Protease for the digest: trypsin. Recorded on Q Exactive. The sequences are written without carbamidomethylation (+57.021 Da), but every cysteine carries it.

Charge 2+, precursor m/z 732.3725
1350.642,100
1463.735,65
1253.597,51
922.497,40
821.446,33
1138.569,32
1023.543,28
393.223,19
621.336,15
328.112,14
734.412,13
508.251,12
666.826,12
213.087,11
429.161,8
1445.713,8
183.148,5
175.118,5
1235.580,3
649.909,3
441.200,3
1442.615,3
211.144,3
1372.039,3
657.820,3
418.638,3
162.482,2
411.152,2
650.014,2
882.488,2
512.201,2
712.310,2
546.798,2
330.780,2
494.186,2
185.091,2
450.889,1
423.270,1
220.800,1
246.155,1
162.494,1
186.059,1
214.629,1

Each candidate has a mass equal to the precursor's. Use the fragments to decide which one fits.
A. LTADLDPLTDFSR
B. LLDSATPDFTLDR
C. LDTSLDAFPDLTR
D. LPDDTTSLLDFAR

LPDDTTSLLDFAR, candidate D. b and y ions matched in the spectrum: 2 for A, 2 for B, 2 for C and 14 for D.

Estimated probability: 99%
Annotated peaks: 175.12 is y1+, 246.16 is y2+, 393.22 is y3+, 508.25 is y4+, 621.34 is y5+, 734.41 is y6+, 821.45 is y7+, 922.50 is y8+, 1023.54 is y9+, 1138.57 is y10+, 1253.60 is y11+, 1350.64 is y12+, 211.14 is b2+, 441.20 is b4+, 1235.58 is y11-H2O+, 666.83 is y12-H2O++, 712.31 is b7-H2O+, 183.15 is a2+, 1463.74 is p+, 185.09 is int(PD-CO), 213.09 is int(PD), 328.11 is int(PDD), 429.16 is int(PDDT)